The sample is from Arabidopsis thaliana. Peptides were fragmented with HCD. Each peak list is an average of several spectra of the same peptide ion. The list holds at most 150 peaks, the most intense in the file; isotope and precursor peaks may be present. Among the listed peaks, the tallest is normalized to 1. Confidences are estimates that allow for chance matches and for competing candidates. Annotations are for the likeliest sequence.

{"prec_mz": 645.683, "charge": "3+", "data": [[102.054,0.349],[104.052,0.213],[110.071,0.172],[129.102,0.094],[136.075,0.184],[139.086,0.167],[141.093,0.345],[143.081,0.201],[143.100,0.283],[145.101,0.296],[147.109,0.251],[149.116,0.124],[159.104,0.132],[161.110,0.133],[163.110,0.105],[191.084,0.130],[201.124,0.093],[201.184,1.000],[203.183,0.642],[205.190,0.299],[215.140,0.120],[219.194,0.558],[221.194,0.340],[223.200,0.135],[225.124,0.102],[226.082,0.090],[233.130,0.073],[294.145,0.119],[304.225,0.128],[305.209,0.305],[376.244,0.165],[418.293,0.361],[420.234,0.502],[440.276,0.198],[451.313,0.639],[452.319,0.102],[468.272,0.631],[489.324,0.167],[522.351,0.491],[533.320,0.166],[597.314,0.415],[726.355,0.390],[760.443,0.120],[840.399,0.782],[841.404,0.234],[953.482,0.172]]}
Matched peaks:
  451.31 y1
  522.35 y2
  468.27 b1
  597.31 b2
  726.36 b3
  840.40 b4
  953.48 b5
  440.28 a1
  102.05 imm. E
  104.05 imm. M
  136.08 imm. Y
  305.21 cleaved tag
  452.32 y1 13C
  841.40 b4 13C
Candidates: {"(+304.21)-YEENLELSMAK(+304.21)": "99%"}
Mods: an iTRAQ 8-plex tag on the N-terminus and an iTRAQ 8-plex tag on K11
Formula: C71[13C]14H139N19[15N]2O27S
Monoisotopic mass: 1934.0280 Da
Bond coverage: 7 of 10
Protein: Probable ATP synthase 24 kDa subunit, mitochondrial (At2g21870, Q9SJ12)
Protein's organism: Arabidopsis thaliana